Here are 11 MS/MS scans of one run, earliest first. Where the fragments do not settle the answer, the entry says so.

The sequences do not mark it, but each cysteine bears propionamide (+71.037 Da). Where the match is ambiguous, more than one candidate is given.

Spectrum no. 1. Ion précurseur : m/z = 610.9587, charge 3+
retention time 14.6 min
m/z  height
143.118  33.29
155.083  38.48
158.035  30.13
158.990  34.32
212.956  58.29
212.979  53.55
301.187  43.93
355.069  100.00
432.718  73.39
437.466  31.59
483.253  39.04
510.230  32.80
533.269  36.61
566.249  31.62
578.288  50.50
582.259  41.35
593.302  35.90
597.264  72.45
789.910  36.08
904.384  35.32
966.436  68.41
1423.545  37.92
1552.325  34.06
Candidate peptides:
* AVGTHGGSGGGAGPGISTM[Oxidation]SR isolated at M+1 [tentative]
Fragment matches: 510.230: y4; 597.264: y5; 432.718: y8++; 966.436: b13; 533.269: y5-CH4SO; 143.118: a2

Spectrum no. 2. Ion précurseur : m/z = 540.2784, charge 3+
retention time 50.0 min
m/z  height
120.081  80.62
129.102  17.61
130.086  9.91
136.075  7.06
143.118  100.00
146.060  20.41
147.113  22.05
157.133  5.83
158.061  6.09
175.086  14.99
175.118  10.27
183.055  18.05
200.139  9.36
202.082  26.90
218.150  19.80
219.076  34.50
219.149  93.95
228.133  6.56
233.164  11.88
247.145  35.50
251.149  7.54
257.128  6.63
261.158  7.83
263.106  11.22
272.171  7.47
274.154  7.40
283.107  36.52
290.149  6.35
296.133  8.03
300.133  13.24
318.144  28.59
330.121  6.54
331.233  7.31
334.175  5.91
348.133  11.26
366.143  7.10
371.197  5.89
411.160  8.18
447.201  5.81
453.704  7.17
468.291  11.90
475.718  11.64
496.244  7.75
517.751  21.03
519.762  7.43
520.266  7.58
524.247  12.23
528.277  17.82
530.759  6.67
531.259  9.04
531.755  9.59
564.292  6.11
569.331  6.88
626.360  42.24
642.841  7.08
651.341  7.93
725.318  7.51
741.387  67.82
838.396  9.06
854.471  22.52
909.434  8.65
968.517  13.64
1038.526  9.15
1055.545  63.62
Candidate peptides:
* VW[Dioxidation]FVSNIDGTHIAK [fairly confident]
Fragment matches: 147.113: y1; 218.150: y2; 331.233: y3; 468.291: y4; 626.360: y6; 741.387: y7; 371.197: y7++; 854.471: y8; 968.517: y9; 1055.545: y10; 528.277: y10++; 651.341: y12++; 318.144: b2; 129.102: y1-H2O; 130.086: y1-NH3; 200.139: y2-H2O; 1038.526: y10-NH3; 519.762: y10-NH3++; 300.133: b2-H2O; 447.201: b3-H2O; 290.149: a2; 202.082: internal-SN; 219.149: internal-FV-CO; 228.133: internal-NI; 247.145: internal-FV; 251.149: internal-HI; 296.133: internal-GTH; 334.175: internal-FVS; 366.143: internal-W[Dioxidation]F; 411.160: internal-DGTH; 120.081: imm(F); 520.266: y10-NH3++ M+1

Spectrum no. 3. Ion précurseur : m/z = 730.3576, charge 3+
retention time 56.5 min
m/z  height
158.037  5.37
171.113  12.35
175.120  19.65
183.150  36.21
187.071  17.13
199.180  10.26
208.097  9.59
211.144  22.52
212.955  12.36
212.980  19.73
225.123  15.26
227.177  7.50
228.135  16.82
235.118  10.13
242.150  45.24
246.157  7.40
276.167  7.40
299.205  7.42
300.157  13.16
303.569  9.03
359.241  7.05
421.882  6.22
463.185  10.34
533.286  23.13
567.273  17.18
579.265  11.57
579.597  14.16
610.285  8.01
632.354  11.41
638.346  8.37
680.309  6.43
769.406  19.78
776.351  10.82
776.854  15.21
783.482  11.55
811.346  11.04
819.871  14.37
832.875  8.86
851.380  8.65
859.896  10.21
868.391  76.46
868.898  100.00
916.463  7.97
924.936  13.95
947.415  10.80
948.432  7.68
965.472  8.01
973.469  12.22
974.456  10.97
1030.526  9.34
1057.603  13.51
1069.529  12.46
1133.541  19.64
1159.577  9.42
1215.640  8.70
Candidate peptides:
* IQPLPSYDDQNFHVCIAR isolated at M+2 [confident]
Fragment matches: 175.120: y1; 246.157: y2; 359.241: y3; 533.286: y4; 632.354: y5; 769.406: y6; 1030.526: y8; 776.351: y12++; 819.871: y13++; 868.391: y14++; 924.936: y15++; 973.469: y16++; 242.150: b2; 811.346: y13-NH3++; 859.896: y14-NH3++; 225.123: b2-NH3; 463.185: internal-PSYD; 776.854: y12++ M+1; 868.898: y14++ M+1

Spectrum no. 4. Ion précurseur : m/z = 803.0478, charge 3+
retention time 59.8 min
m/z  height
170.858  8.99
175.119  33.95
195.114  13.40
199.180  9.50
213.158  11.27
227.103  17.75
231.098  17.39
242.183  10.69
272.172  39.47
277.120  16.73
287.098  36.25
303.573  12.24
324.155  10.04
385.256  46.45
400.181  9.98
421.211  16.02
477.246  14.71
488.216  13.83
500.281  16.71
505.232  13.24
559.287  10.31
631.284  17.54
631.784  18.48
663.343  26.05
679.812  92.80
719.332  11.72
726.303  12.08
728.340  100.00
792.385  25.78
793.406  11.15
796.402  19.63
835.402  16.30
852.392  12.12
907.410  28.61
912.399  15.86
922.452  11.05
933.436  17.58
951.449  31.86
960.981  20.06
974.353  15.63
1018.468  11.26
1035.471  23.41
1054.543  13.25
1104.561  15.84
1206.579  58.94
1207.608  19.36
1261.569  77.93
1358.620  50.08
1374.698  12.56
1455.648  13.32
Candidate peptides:
* VGQGYVFEAPPPEQDEYDIPR isolated at M+1 [confident]
Fragment matches: 175.119: y1; 272.172: y2; 385.256: y3; 500.281: y4; 663.343: y5; 792.385: y6; 907.410: y7; 1035.471: y8; 1261.569: y10; 631.284: y10++; 1358.620: y11; 679.812: y11++; 1455.648: y12; 728.340: y12++; 505.232: b5; 951.449: b9; 719.332: y12-H2O++; 488.216: b5-NH3; 933.436: b9-H2O; 477.246: a5; 195.114: internal-PP; 227.103: internal-PE; 277.120: internal-FE; 324.155: internal-PPE; 631.784: y10++ M+1

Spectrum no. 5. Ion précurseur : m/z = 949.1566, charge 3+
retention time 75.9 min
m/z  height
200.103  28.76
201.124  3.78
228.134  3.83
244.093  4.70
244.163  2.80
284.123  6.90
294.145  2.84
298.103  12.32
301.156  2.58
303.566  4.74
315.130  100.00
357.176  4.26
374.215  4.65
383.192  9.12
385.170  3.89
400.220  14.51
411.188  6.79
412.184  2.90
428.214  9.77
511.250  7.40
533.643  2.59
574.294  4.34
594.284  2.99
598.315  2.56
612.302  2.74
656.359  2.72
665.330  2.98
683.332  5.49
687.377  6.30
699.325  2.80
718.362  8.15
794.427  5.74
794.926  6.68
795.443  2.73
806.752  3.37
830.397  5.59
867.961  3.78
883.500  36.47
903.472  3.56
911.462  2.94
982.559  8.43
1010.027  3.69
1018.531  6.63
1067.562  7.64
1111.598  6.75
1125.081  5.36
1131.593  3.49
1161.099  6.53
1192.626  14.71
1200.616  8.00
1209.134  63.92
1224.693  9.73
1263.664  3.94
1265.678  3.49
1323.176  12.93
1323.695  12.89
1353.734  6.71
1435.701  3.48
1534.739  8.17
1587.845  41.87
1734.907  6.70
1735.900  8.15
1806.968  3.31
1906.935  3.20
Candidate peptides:
* AQDLPADVQTAFPHELEVPVLAEAQR isolated at M+1 [confident]
Fragment matches: 374.215: y3; 574.294: y5; 687.377: y6; 883.500: y8; 982.559: y9; 1111.598: y10; 1224.693: y11; 1353.734: y12; 1587.845: y14; 794.427: y14++; 1734.907: y15; 867.961: y15++; 903.472: y16++; 1067.562: y19++; 1125.081: y20++; 1209.134: y22++; 1265.678: y23++; 1323.176: y24++; 200.103: b2; 315.130: b3; 428.214: b4; 1200.616: y22-NH3++; 298.103: b3-NH3; 411.188: b4-NH3; 400.220: a4; 228.134: internal-VQ; 244.093: internal-QD; 284.123: internal-PAD; 357.176: internal-QDL; 383.192: internal-PADV; 511.250: internal-PADVQ; 612.302: internal-PADVQT; 794.926: y14++ M+1; 1735.900: y15 M+1

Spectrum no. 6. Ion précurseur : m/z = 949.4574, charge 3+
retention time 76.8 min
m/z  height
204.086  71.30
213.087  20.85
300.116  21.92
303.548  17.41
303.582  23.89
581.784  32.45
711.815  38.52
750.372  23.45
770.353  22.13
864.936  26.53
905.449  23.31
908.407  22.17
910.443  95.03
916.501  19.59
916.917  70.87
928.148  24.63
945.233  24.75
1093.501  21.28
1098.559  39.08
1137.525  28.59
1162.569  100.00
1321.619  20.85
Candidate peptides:
* RVFQTYDPEDNGFIPDSLLEDVM[Oxidation]K isolated at M+2 [tentative]
Fragment matches: 750.372: y6; 1162.569: y10; 581.784: y10++; 910.443: b7; 711.815: b12++

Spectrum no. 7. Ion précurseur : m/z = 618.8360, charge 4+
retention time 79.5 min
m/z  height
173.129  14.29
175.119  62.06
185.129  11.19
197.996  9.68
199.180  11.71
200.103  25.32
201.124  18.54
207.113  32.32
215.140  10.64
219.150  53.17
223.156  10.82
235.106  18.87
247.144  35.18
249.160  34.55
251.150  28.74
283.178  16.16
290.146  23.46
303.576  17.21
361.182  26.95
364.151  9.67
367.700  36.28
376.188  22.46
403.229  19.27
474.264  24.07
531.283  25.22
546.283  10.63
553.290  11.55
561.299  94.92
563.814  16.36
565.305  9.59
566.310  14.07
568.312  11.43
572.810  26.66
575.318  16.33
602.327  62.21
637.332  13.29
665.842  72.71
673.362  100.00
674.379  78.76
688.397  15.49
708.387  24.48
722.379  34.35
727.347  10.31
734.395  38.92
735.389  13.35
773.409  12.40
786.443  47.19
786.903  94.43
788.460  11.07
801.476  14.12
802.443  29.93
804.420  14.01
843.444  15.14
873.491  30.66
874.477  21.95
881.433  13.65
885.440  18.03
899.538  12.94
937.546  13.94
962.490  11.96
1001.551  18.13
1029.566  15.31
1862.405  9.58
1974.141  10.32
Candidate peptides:
* HLSLLHTGLGDEGLELLAAQLDR isolated at M+1 [confident]
Fragment matches: 175.119: y1; 290.146: y2; 403.229: y3; 531.283: y4; 602.327: y5; 673.362: y6; 786.443: y7; 899.538: y8; 251.150: b2; 802.443: b7; 1029.566: b10; 572.810: b11++; 637.332: b12++; 665.842: b13++; 722.379: b14++; 786.903: b15++; 843.444: b16++; 563.814: b11-H2O++; 223.156: a2; 173.129: internal-LS-CO; 185.129: internal-LA; 200.103: internal-AQ; 201.124: internal-LS

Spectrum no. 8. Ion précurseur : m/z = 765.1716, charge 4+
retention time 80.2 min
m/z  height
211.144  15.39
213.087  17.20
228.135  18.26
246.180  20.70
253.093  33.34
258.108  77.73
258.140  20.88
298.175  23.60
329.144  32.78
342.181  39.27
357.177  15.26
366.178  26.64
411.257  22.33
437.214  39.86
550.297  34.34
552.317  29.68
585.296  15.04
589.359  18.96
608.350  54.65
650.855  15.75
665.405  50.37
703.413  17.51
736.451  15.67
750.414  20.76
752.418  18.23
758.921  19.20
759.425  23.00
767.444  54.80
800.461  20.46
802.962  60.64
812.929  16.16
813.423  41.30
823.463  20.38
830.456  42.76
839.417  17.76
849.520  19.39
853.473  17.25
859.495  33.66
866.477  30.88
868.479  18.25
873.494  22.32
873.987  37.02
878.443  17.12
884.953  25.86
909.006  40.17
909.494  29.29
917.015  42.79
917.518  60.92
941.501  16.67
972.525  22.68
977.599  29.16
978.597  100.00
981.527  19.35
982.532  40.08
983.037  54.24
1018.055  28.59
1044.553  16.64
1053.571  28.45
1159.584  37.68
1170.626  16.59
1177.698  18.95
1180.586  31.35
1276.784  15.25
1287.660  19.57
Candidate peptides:
* ASPPFPLISNAQDLAQEVQTVLKPVHQK isolated at M+2 [fairly confident]
Fragment matches: 608.350: y5; 736.451: y6; 849.520: y7; 1177.698: y10; 589.359: y10++; 1276.784: y11; 703.413: y12++; 767.444: y13++; 802.962: y14++; 859.495: y15++; 917.015: y16++; 823.463: b8; 258.140: y2-NH3; 758.921: y13-NH3++; 972.525: y17-NH3++; 228.135: a3; 329.144: internal-AQE; 342.181: internal-PPF; 357.177: internal-QDL; 552.317: internal-PPFPL; 665.405: internal-PPFPLI; 759.425: y13-NH3++ M+1; 917.518: y16++ M+1

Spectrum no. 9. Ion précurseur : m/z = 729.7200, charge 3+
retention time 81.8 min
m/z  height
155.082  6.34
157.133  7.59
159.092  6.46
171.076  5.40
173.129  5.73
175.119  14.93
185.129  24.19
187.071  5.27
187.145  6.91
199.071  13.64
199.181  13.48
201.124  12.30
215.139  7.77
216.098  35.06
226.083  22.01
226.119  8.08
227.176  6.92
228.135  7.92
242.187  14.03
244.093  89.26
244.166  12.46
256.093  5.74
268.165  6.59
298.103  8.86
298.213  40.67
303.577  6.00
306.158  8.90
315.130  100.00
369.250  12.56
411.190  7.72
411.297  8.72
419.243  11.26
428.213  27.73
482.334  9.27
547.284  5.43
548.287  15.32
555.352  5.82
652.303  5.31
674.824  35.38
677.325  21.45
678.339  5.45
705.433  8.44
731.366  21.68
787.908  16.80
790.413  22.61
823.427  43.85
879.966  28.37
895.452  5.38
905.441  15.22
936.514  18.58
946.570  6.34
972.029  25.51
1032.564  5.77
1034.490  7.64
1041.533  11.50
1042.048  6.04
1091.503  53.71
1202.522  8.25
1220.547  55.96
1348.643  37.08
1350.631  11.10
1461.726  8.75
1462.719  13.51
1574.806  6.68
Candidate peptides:
* NEALIALLKEGEDLEELMR isolated at M+1 [confident]
Fragment matches: 175.119: y1; 306.158: y2; 419.243: y3; 548.287: y4; 677.325: y5; 790.413: y6; 905.441: y7; 1034.490: y8; 1091.503: y9; 1220.547: y10; 1348.643: y11; 674.824: y11++; 1461.726: y12; 731.366: y12++; 1574.806: y13; 787.908: y13++; 823.427: y14++; 879.966: y15++; 936.514: y16++; 972.029: y17++; 244.093: b2; 315.130: b3; 428.213: b4; 226.083: b2-H2O; 298.103: b3-NH3; 411.190: b4-NH3; 216.098: a2; 157.133: internal-AL-CO; 185.129: internal-AL; 187.071: internal-EG; 199.181: internal-LI-CO; 227.176: internal-LI; 242.187: internal-LK; 298.213: internal-ALI; 369.250: internal-ALIA; 411.297: internal-LIAL; 1462.719: y12 M+1

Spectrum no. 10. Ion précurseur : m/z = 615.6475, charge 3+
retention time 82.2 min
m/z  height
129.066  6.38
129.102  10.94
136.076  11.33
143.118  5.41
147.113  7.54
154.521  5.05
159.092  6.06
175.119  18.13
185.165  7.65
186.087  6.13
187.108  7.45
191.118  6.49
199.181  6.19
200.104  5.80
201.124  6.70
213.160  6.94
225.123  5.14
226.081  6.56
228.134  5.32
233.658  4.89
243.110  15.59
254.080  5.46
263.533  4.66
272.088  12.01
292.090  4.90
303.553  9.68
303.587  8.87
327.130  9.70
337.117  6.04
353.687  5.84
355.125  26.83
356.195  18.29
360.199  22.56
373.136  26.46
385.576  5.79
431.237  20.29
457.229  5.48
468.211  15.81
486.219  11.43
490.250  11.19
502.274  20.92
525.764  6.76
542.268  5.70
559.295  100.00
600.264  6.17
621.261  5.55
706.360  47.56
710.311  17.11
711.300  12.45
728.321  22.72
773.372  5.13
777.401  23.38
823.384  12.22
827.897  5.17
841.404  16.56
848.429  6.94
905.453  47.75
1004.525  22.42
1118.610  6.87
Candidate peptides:
* [Formyl]-ENTLNQLVGAAFGAAGQR [fairly confident]
Fragment matches: 175.119: y1; 360.199: y3; 431.237: y4; 502.274: y5; 559.295: y6; 706.360: y7; 353.687: y7++; 777.401: y8; 848.429: y9; 905.453: y10; 1004.525: y11; 272.088: b2; 373.136: b3; 486.219: b4; 600.264: b5; 728.321: b6; 841.404: b7; 542.268: y6-NH3; 254.080: b2-H2O; 355.125: b3-H2O; 468.211: b4-H2O; 710.311: b6-H2O; 711.300: b6-NH3; 823.384: b7-H2O; 129.066: internal-GA; 185.165: internal-LV-CO; 186.087: internal-GQ; 200.104: internal-GAA; 213.160: internal-LV; 228.134: internal-LN; 243.110: internal-NQ; 356.195: internal-LNQ

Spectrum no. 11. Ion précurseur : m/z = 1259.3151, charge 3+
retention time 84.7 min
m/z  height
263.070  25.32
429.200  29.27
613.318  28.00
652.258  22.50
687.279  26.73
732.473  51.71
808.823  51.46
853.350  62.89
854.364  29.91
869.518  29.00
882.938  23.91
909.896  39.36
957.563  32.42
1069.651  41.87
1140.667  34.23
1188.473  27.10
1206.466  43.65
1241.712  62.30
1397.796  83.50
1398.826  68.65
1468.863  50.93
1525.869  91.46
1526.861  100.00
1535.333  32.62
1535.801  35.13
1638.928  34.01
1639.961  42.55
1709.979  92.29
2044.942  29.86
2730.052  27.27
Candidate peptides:
* M[Oxidation]DGASGGLGSGDNAPTTEALFVALGAGVTALSHPLLYVK isolated at M+2 [fairly confident]
Fragment matches: 732.473: y6; 869.518: y7; 1069.651: y9; 1140.667: y10; 1241.712: y11; 1397.796: y13; 1468.863: y14; 1525.869: y15; 1638.928: y16; 1709.979: y17; 1535.333: y31++; 263.070: b2; 1206.466: b14; 687.279: b8-H2O; 1188.473: b14-H2O; 613.318: internal-PTTEAL; 1526.861: y15 M+1

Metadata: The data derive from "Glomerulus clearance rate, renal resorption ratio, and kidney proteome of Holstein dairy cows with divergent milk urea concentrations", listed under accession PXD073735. The analysed material came from Bos taurus. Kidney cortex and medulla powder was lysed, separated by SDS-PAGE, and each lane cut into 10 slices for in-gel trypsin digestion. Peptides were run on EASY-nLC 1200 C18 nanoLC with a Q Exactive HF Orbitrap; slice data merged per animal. Sample details: strain: German Holstein; material: kidney cortex and medulla; medium: total mixed ration, 15% crude protein. The digest was prepared with trypsin. Run on Q Exactive HF.